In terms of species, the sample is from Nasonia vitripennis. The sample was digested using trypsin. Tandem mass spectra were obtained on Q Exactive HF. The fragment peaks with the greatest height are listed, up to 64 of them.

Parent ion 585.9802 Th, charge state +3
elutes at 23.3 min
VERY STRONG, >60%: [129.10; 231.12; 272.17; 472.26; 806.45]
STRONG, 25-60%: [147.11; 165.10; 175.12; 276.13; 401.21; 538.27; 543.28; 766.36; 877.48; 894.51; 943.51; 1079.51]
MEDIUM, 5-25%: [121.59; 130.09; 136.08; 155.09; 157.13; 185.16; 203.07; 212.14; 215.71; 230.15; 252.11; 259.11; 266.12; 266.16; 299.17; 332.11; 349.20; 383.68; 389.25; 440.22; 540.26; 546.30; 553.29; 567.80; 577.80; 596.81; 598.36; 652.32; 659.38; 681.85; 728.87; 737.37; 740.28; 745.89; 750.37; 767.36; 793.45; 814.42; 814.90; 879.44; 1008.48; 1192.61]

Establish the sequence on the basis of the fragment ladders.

Precursor m/z = 585.9802, charge = 3+, neutral mass = 1754.919 Da.

Here is the y series, read from the C-terminus and starting from water plus a proton (19.018):
y1 175.12: +156.10 = R
y2 272.17: +97.05 = P
y3 401.21: +129.04 = E
y4 538.27: +137.06 = H
y5 652.32: +114.05 = N
y6 766.36: +114.04 = N
y7 879.44: +113.08 = L/I
y8 1008.48: +129.04 = E
y9 1079.51: +71.03 = A
y10 1192.61: +113.10 = L/I
Gap between the last y ion and the whole peptide (MH+): 563.32 = a gap, not read here

b series | from N-terminus | start H+ (1.007):
b2 266.16: +265.15 = tentatively H + K, order unknown
b? 877.48: +611.32 = a gap, not read here

Across the two ladders, b 266.16 to the complement of y 1192.61: 298.16 = a gap, not read here

Combined: {265.15}{298.16}LAELNNHEPR. These steps give only the mass of each gap. L = Leu or Ile.

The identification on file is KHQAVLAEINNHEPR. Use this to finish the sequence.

265.15 Da is KH, whose residues add up to 265.154.
298.16 Da is QAV, whose residues add up to 298.164.
Its calculated mass is 1754.918 Da, and the precursor gives 1754.919.

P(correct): 0.99
Marked peaks: 175.12 = y1, 272.17 = y2, 401.21 = y3, 538.27 = y4, 652.32 = y5, 766.36 = y6, 383.68 = y6(2+), 879.44 = y7, 440.22 = y7(2+), 1008.48 = y8, 1079.51 = y9, 540.26 = y9(2+), 1192.61 = y10, 596.81 = y10(2+), 681.85 = y12(2+), 745.89 = y13(2+), 814.42 = y14(2+), 543.28 = y14(3+), 266.16 = b2, 877.48 = b8, 737.37 = y13-17(2+), 299.17 = QAV internal
Another precursor seems to contribute: TKHFLNSLGR (2+, m/z 586.83): 230.15 = b2, 546.30 = y5, 659.38 = y6, 806.45 = y7, 943.51 = y8